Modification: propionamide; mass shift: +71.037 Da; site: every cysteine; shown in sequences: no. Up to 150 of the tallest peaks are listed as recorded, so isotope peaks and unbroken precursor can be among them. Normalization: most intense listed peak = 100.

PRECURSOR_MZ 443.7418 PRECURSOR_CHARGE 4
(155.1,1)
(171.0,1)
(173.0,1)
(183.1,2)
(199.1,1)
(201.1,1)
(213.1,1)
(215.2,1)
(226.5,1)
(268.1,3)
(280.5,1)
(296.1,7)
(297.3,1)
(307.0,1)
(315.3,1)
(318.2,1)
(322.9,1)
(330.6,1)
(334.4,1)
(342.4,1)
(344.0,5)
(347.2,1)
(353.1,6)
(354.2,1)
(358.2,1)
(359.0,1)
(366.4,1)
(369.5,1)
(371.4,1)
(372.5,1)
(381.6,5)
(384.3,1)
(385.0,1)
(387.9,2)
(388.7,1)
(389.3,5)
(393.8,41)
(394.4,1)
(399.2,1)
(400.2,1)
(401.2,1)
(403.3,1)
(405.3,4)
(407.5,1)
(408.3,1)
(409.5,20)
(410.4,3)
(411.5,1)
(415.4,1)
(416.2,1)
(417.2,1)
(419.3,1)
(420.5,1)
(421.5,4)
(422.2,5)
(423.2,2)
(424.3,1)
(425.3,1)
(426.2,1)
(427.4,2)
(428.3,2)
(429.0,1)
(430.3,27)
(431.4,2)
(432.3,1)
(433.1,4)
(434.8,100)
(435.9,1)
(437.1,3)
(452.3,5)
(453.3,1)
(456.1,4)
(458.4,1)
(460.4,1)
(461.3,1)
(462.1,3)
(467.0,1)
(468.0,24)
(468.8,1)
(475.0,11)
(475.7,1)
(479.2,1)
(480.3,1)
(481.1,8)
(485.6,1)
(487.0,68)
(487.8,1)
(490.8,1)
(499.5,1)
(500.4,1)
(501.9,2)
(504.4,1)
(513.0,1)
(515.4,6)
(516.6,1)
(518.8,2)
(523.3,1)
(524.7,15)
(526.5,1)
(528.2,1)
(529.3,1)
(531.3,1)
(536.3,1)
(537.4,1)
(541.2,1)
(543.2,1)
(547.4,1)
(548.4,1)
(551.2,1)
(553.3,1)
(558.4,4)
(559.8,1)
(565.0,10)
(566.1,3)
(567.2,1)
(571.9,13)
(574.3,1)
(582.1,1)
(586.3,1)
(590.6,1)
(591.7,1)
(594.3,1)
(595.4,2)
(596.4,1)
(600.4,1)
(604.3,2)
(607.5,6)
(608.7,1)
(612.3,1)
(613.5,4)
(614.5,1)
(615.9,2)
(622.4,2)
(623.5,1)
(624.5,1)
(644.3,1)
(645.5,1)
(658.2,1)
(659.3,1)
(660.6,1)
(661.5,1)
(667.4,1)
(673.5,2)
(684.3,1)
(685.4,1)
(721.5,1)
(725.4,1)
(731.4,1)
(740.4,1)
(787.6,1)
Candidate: EALGSTAIGHNVGIPHAK
How sure: 99%
Lower-ranked matches: n/a
Modifications: none; Formula: C77H126N24O24; Precursor error: +0.2 ppm; Backbone bonds with an ion: 7 of 17; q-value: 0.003; Observed mass: 1770.938 Da; Residues whose order the peaks leave open: E1-A2, L3-G4, S5-T6, H10-I14, P15-K18
Peak annotations:
296.1 → b(3)-H2O
353.1 → b(4)-H2O
354.2 → b(4)-H2O 13C
430.3 → a(5)
452.3 → y(4)
453.3 → y(4) 13C
468.0 → y(14)+++
481.1 → y(15)-H2O+++
487.0 → y(9)++
515.4 → y(10)++
524.7 → y(16)+++
571.9 → y(11)++
607.5 → y(12)++

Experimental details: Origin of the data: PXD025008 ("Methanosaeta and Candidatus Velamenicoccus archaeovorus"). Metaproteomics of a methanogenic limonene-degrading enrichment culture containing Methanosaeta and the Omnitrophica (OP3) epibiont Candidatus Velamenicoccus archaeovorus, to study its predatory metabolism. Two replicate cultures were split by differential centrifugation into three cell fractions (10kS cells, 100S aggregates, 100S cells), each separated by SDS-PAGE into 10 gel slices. Recorded for this sample: run type: fraction series; organism: Methanosaeta and Candidatus Velamenicoccus archaeovorus (enrichment culture); material: cells; medium: methanogenic medium with limonene as carbon source; fraction: gel slice 10. The protease here was trypsin. How were the spectra acquired? On LTQ Orbitrap Velos, using CID. Fragment tolerance: 0.5 m/z.